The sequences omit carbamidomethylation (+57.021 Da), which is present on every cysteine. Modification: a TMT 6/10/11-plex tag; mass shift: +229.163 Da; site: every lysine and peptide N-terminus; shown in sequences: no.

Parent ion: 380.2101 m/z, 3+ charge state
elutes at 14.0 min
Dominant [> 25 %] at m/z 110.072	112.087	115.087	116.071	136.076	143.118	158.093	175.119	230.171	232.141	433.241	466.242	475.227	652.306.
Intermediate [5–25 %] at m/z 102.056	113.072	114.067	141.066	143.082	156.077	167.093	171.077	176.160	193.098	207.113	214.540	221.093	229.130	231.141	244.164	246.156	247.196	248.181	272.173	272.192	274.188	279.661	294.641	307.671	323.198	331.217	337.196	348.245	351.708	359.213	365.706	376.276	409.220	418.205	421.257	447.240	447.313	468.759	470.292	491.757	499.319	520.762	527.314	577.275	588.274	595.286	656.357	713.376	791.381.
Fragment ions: 175.119 -> y1 +R; 246.156 -> y2 +A; 409.220 -> y3 +Y; 466.242 -> y4 +G; 595.286 -> y5 +E; 652.306 -> y6 +G; 331.217 -> b1 +T; 244.164 -> b2++ +R; 337.196 -> b4++ +GE; 365.706 -> b5++ +G; 447.240 -> b6++ +Y; 158.093 -> y1-NH3; 229.130 -> y2-NH3; 577.275 -> y5-H2O; 791.381 -> y7-NH3; 470.292 -> b2-NH3; 527.314 -> b3-NH3; 656.357 -> b4-NH3; 713.376 -> b5-NH3; 102.056 -> imm E; 112.087 -> imm R-NH3; 136.076 -> imm Y; 230.171 -> intact tag
Peptide: TRGEGYAR, 0.99
Mods: only the fixed ones | Formula: C45[13C]4H80N15[15N]O15 | Mass error: -0.8 ppm | Precursor neutral mass: 1137.608 Da | Order not shown by the fragments: none

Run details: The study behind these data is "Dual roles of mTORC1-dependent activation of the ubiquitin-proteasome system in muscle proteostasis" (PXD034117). Species sampled: Mus musculus. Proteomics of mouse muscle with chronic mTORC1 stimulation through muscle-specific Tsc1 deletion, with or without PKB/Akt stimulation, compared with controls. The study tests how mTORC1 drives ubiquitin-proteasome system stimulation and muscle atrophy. Experimental condition: material: skeletal muscle. Proteolysis: trypsin. The instrument used was Q Exactive HF.